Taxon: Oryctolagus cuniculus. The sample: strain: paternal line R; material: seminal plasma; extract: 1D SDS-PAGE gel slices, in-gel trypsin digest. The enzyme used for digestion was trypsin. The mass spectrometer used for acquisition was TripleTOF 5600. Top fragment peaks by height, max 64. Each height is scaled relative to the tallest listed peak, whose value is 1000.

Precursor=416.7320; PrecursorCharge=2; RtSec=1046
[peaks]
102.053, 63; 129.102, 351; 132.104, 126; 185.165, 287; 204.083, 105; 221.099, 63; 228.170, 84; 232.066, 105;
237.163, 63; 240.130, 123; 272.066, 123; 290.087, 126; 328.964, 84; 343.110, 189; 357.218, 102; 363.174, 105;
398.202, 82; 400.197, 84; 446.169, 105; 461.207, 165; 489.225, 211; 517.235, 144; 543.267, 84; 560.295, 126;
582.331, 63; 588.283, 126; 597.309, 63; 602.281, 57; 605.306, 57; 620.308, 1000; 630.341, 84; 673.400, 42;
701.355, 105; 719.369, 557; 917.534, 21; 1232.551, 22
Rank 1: IVKEC(+57.02)AL (good, 90%)
Molecular formula: C36H65N9O11S
Monoisotopic mass: 831.4524 Da
Intensity explained: 43%
Cleavages seen: 4 of 6
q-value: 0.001
Species: Oryctolagus cuniculus
Order taken from the database: K3-E4, C5-A6
Labelled peaks: 132.104 (y(1)+); 185.165 (a(2)+); 228.170 (internal VK); 363.174 (y(3)+); 620.308 (y(5)+); 701.355 (b(6)+); 719.369 (y(6)+)